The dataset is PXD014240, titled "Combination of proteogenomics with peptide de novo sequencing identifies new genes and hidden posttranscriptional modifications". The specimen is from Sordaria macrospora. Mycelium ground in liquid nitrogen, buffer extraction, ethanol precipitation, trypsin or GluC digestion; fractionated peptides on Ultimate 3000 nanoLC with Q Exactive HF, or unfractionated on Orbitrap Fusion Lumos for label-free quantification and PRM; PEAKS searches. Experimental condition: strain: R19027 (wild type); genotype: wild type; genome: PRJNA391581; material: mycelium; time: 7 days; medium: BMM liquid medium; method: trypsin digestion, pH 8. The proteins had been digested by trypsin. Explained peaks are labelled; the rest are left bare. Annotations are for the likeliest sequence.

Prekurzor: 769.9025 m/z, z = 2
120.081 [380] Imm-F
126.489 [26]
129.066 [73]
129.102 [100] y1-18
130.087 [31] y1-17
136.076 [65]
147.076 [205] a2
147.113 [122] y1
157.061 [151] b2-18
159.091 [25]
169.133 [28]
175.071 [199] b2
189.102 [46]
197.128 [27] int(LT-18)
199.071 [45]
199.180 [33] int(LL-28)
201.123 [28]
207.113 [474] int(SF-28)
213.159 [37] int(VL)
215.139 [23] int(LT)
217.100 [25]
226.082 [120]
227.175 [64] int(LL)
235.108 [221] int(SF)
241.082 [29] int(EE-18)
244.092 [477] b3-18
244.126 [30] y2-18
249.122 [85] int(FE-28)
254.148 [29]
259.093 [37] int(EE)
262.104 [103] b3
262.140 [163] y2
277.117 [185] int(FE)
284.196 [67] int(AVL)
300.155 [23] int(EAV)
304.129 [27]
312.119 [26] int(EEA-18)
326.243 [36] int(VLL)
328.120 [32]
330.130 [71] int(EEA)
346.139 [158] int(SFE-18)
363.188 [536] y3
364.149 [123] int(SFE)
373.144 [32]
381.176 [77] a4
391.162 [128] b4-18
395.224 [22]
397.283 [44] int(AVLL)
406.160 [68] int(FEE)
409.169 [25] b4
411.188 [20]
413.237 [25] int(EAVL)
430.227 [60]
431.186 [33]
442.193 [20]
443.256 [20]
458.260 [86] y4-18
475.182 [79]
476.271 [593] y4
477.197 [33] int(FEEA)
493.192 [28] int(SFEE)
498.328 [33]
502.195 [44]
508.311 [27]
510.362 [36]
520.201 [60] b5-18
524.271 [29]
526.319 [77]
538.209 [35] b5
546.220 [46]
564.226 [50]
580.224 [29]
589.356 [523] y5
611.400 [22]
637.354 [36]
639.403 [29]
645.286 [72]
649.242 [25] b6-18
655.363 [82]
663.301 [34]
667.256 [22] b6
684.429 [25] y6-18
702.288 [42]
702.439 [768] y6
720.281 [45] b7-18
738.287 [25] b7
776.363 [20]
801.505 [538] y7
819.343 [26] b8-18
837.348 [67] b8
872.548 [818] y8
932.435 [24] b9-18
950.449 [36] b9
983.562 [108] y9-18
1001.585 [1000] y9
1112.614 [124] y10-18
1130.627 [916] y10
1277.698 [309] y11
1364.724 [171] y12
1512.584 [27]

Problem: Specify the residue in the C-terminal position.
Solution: Lysine [K].

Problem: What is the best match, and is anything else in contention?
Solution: SSSFEEAVLLLTDK (99%)

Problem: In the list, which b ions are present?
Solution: b2, b3, b4, b5, b6, b7, b8 and b9.